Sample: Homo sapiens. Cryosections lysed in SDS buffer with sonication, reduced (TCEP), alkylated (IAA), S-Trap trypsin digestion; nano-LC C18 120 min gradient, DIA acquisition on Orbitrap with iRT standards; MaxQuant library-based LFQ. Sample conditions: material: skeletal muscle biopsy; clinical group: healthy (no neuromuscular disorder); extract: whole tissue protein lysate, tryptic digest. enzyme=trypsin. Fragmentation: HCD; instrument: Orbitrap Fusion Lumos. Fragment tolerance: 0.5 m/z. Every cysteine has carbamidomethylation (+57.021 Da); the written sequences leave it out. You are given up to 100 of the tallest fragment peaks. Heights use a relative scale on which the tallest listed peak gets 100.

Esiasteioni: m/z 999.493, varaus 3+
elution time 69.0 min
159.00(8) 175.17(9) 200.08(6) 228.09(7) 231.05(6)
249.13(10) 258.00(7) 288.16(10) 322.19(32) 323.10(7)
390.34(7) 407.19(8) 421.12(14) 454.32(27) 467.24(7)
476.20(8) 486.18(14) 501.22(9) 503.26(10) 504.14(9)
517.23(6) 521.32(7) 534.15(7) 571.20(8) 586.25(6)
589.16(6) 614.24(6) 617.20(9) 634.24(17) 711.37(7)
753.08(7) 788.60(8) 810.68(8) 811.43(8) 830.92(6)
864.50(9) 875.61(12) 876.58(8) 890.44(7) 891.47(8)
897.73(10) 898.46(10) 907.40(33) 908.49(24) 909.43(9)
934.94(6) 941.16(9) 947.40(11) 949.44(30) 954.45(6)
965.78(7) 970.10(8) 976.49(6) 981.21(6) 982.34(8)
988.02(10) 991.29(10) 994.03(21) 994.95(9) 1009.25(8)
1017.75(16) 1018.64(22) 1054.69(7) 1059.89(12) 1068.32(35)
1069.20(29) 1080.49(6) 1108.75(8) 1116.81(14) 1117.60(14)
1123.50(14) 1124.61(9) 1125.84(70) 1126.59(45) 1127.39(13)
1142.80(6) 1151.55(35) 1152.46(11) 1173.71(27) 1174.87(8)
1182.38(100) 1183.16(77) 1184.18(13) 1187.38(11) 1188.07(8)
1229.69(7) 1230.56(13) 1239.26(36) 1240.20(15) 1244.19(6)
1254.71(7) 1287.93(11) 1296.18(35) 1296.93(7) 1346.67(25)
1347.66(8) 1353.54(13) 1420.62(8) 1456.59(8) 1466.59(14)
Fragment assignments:
m/z 175.17: y1 +R
m/z 322.19: y2 +F
m/z 614.24: y4 +YE
m/z 907.40: y6 +HR
m/z 454.32: y6++
m/z 1151.55: y8 +ED
m/z 1420.62: y11 +GLV
m/z 875.61: y14++ +EVT
m/z 949.44: y15++ +F
m/z 1017.75: y16++ +H
m/z 1068.32: y17++ +T
m/z 1125.84: y18++ +D
m/z 1182.38: y19++ +I
m/z 159.00: b2 +AS
m/z 407.19: b4 +FT
m/z 521.32: b5 +N
m/z 634.24: b6 +I
m/z 988.02: b18++
m/z 890.44: y6-NH3
m/z 288.16: b3-H2O
m/z 503.26: b5-H2O
m/z 617.20: b6-NH3
m/z 1230.56: b11-NH3
m/z 908.49: y6 iso1
m/z 1152.46: y8 iso1
Candidates, best first:
#1 ASFTNIIDTHFEVTGLVEDHRYEFR, probability 99%
Modifications: none; Calculated monoisotopic mass: 2995.4464 Da; Bond coverage: 16 of 24; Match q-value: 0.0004; Protein match: Titin (TTN, Q8WZ42); Location: 23415-23439; Order taken from the database: A1-S2, F3-T4, E12-T14, G15-V17, H20-R21, Y22-E23